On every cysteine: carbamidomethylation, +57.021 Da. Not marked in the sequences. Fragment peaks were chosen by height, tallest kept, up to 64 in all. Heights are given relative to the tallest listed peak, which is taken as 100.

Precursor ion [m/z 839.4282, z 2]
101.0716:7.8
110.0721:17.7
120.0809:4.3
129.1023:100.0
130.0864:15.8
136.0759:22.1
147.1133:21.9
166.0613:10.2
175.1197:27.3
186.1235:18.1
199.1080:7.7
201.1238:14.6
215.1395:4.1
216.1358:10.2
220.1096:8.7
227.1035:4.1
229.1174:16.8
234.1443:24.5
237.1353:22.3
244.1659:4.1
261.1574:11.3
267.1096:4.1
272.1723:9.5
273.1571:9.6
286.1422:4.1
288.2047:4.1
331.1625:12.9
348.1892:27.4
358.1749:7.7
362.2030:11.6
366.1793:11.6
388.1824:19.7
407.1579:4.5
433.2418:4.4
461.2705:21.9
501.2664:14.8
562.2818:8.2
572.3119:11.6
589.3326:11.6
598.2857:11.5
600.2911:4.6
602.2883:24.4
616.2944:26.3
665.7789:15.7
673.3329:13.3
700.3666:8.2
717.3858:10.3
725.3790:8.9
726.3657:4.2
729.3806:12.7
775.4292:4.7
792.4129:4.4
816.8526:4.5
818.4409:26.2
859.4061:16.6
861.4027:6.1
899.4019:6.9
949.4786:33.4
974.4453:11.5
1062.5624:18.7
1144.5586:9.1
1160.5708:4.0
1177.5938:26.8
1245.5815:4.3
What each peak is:
y1: 147.1133
y2: 234.1443
y3: 348.1892
y4: 461.2705
y5: 589.3326
y6: 717.3858
y7: 818.4409
y8: 949.4786
y9: 1062.5624
y10: 1177.5938
y13(2+): 725.3790
b2: 229.1174
b5: 501.2664
b6: 616.2944
b7: 729.3806
y1-H2O: 129.1023
y1-NH3: 130.0864
y2-H2O: 216.1358
y3-NH3: 331.1625
y5-NH3: 572.3119
y6-NH3: 700.3666
y10-NH3: 1160.5708
y12-NH3(2+): 673.3329
b6-H2O: 598.2857
b11-H2O(2+): 600.2911
a2: 201.1238
int GK: 186.1235
int SGK: 273.1571
int TQQ: 358.1749
int DSGK: 388.1824
Q immonium: 101.0716
Best candidate: LDSGKDIMTQQLNSK
Conf.: 99%
Alternatives: none found
Chemical formula: C69H120N20O26S
Calculated mass: 1676.8403 Da
Share of listed intensity explained: 64%
Backbone bonds with an ion: 11 of 14
Organism: Homo sapiens

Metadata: Sample species: Homo sapiens. Sample details: material: purified centrosomes; extract: centrosome fraction; method: nanoLC-MS/MS, Q Exactive. enzyme=trypsin. Tandem mass spectra were obtained by HCD.